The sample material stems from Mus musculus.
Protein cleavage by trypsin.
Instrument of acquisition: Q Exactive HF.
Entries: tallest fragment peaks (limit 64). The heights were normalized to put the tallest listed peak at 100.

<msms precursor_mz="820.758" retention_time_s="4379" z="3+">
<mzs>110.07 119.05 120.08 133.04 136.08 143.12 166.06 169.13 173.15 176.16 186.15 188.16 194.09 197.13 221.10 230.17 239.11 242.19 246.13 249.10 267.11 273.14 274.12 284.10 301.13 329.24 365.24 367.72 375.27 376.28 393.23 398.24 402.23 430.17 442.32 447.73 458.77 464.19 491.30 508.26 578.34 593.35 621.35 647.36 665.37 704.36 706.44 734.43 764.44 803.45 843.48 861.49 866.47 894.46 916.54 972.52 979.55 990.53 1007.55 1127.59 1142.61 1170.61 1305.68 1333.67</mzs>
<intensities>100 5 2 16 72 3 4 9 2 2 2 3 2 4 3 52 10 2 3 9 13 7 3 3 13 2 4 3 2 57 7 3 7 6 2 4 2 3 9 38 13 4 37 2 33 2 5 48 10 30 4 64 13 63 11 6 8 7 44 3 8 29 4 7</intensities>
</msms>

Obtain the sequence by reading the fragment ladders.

With m/z 820.758 and charge 3+, the precursor has a neutral mass of 2459.252 Da.

For the y series, read from the C-terminus and start from water plus a proton (19.018):
y1 376.28: +357.26 = K(+229.16)
y2 491.30: +115.02 = D
y3 578.34: +87.04 = S
y4 665.37: +87.03 = S
y5 764.44: +99.07 = V
y6 861.49: +97.05 = P
y7 990.53: +129.04 = E
y8 1127.59: +137.06 = H
Remaining mass between the last y ion and MH+: 1332.67 = an unresolved gap

Beginning at a proton (1.007), read the b ions from the N-terminus:
b1 393.23: +392.22 = Y with the terminal +229.16
b2 508.26: +115.03 = D
b3 621.35: +113.09 = L/I
b4 734.43: +113.08 = L/I
b5 894.46: +160.03 = C(+57.02)
b6 1007.55: +113.09 = L/I
b7 1170.61: +163.06 = Y
b8 1333.67: +163.06 = Y

[TMT6plex]-YDLLC[Carbamidomethyl]LYYHEPVSSDK[TMT6plex] is the matched peptide, and its calculated mass is 2459.245 Da. The ladders do not distinguish L from I.

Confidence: almost certain
Ions assigned: imm H = 110.07, imm C(cam) = 133.04, imm Y = 136.08, int(PV-CO) = 169.13, int(PV) = 197.13, cleaved tag = 230.17, int(HE-CO) = 239.11, int(LC[Carbamidomethyl]-CO) = 246.13, int(HE-H2O) = 249.10, int(HE) = 267.11, int(YH-CO) = 273.14, int(LC[Carbamidomethyl]) = 274.12, int(YH) = 301.13, a(1) = 365.24, y(1) = 376.28, b(1) = 393.23, int(YHE) = 430.17, int(YYH) = 464.19, y(2) = 491.30, b(2) = 508.26, y(3) = 578.34, a(3) = 593.35, b(3) = 621.35, y(4)-H2O = 647.36, y(4) = 665.37, a(4) = 706.44, b(4) = 734.43, y(5) = 764.44, y(6)-H2O = 843.48, y(6) = 861.49, a(5) = 866.47, b(5) = 894.46, y(7)-H2O = 972.52, a(6) = 979.55, y(7) = 990.53, b(6) = 1007.55, y(8) = 1127.59, a(7) = 1142.61, b(7) = 1170.61, a(8) = 1305.68, b(8) = 1333.67